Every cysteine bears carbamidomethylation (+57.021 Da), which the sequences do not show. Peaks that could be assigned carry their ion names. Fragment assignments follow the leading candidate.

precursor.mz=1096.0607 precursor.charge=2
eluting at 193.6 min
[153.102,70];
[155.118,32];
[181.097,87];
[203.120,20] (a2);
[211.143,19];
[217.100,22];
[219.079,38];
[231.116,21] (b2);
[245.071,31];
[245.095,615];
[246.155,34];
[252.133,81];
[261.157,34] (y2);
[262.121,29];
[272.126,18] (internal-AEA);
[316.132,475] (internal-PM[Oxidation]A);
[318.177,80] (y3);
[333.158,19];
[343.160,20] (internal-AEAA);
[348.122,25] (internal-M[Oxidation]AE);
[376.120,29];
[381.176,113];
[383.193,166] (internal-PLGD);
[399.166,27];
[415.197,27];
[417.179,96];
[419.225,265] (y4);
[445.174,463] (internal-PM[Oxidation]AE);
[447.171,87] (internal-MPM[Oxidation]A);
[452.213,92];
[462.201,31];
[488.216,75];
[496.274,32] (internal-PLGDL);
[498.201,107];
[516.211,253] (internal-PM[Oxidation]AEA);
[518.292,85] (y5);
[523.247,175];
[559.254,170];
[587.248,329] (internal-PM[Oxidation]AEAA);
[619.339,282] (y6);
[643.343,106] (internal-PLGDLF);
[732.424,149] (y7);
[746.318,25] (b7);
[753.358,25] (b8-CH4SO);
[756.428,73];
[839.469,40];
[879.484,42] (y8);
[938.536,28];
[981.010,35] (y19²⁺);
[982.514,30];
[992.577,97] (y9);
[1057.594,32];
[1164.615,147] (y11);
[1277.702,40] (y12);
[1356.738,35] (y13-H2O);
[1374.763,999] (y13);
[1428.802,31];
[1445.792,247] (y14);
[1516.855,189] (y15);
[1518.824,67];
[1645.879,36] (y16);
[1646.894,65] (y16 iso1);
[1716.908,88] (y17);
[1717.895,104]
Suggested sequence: VMPM[Oxidation]AEAAPLGDLFITVTGNK
Conf.: 0.99
Mods: oxidation on M4; Formula: C97H159N23O30S2; Theoretical neutral mass: 2190.1065 Da; Precursor error: +0.2 ppm; Bond coverage: 16 of 20; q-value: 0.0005

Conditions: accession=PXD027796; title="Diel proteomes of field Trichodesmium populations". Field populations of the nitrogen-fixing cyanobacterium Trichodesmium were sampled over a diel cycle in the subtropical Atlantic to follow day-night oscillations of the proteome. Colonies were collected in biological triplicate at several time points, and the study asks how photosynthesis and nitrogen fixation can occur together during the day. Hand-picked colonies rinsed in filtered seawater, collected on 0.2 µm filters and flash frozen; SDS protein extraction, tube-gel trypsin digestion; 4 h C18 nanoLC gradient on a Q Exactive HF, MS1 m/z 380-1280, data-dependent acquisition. Proteins were cut into peptides with trypsin. Measured on Q Exactive HF.